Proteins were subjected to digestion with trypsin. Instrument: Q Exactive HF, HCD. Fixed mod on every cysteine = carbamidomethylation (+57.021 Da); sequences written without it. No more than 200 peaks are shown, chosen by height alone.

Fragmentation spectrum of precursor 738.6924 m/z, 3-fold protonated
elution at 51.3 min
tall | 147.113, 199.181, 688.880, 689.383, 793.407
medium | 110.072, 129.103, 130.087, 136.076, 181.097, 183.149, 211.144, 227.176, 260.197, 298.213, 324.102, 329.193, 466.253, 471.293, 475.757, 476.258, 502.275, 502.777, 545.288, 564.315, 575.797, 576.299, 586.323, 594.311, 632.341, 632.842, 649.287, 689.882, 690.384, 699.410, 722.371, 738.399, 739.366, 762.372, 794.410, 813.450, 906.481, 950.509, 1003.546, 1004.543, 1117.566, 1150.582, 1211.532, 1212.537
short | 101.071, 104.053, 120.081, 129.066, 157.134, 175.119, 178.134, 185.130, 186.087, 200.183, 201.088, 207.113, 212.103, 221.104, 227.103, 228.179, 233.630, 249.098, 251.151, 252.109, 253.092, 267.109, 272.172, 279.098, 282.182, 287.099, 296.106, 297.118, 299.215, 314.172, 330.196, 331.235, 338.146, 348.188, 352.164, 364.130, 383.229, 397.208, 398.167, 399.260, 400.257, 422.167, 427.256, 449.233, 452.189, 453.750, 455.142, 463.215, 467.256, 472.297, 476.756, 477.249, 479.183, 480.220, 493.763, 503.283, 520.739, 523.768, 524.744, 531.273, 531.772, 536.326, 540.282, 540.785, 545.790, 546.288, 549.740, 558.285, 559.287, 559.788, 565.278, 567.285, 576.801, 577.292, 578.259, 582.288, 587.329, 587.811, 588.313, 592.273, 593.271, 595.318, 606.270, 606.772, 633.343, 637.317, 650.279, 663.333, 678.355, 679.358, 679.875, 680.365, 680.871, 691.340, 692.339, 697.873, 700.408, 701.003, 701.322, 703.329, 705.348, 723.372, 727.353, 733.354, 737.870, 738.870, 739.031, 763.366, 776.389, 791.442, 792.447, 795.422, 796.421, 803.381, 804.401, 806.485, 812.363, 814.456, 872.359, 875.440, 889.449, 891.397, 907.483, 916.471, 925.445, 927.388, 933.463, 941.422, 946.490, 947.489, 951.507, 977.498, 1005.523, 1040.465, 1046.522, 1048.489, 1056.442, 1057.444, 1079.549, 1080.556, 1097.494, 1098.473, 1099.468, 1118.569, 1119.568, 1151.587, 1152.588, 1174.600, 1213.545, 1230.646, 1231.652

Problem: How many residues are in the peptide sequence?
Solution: Peptide length = 20 residues.

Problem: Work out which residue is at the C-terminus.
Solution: R, arginine.

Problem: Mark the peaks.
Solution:
- 793.407: y7+
- 502.275: y9++
- 136.076: imm Y
- 110.072: imm H
- 1003.546: y9+
- 329.193: y3+
- 722.371: y6+
- 906.481: y8+
- 794.410: y7+ iso1
- 502.777: y9++ iso1
- 183.149: a2+
- 762.372: b7+
- 466.253: y4+
- 1211.532: b11+
- 1004.543: y9+ iso1
- 1212.537: b11+ iso1
- 211.144: b2+
- 594.311: y5+
- 592.273: b5+
- 907.483: y8+ iso1
- 397.208: y7++
- 723.372: y6+ iso1
- 691.340: b6+
- 175.119: y1+
- 101.071: imm Q
- 272.172: y2+
- 1097.494: b10+
- 606.270: b11++
- 578.259: int. PEHDV
- 467.256: y4+ iso1
- 925.445: b8+
- 233.630: y4++
- 503.283: y9++ iso2
- 493.763: y9-NH3++
- 287.099: int. DGN
- 1040.465: b9+
- 1213.545: b11+ iso2
- 595.318: y5+ iso1
- 705.348: y6-NH3+
- 453.750: y8++
- 606.772: b11++ iso1
- 520.739: b9++
- 587.811: y11++
- 282.182: int. PLA
- 588.313: y11++ iso1
- 352.164: int. HDV
- 477.249: b4+
- 692.339: b6+ iso1
- 593.271: b5+ iso1
- 330.196: y3+ iso1
- 1174.600: y11+
- 701.003: y19+++

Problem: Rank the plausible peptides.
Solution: LPEHDVAYDGNPLAQQHGPR (prob. 0.99)